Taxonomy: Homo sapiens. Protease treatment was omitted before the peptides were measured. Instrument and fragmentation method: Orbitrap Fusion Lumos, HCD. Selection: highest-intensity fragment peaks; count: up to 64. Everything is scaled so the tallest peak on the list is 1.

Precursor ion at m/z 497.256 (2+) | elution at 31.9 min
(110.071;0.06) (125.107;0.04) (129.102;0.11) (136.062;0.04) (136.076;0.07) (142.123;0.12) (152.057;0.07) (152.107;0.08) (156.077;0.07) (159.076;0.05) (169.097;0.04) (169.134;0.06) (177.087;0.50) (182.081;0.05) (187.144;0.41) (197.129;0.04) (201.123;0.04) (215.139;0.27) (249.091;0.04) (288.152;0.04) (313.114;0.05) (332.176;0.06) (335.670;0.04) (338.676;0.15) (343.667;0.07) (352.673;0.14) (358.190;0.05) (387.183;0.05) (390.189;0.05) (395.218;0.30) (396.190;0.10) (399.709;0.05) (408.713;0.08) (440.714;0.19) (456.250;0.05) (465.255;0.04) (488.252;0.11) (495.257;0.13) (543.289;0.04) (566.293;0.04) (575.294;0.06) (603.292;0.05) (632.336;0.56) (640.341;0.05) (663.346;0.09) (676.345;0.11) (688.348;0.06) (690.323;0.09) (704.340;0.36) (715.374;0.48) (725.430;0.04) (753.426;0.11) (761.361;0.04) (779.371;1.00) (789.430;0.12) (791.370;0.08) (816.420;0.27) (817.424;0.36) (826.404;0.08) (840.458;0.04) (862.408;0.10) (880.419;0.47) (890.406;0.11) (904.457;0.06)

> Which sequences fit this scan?
LTM[Oxidation]GREISA (confidence 99%)

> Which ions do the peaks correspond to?
779.371,y(7)
632.336,y(6)
177.087,y(2)
715.374,y(7)-CH4SO
880.419,y(8)
187.144,a(2)
704.340,b(6)
817.424,b(7)
816.420,y(8)-CH4SO
215.139,b(2)
440.714,y(8)^2
352.673,b(6)^2
789.430,a(7)
488.252,p-H2O^2
676.345,a(6)
753.426,b(7)-CH4SO
862.408,y(8)-H2O
408.713,y(8)-CH4SO^2
343.667,b(6)-H2O^2
904.457,b(8)
575.294,b(5)
390.189,y(7)^2
640.341,b(6)-CH4SO
358.190,y(7)-CH4SO^2
159.076,y(2)-H2O
761.361,y(7)-H2O
465.255,p-CH4SO^2
249.091,internal TM[Oxidation]
840.458,b(8)-CH4SO
201.123,internal IS
288.152,b(5)^2
197.129,b(2)-H2O

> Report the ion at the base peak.
The peak at m/z 779.371 comes from y(7), that is, the last 7 residues (MGREISA), charge 1+.

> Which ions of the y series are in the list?
y2, y6, y7 and y8.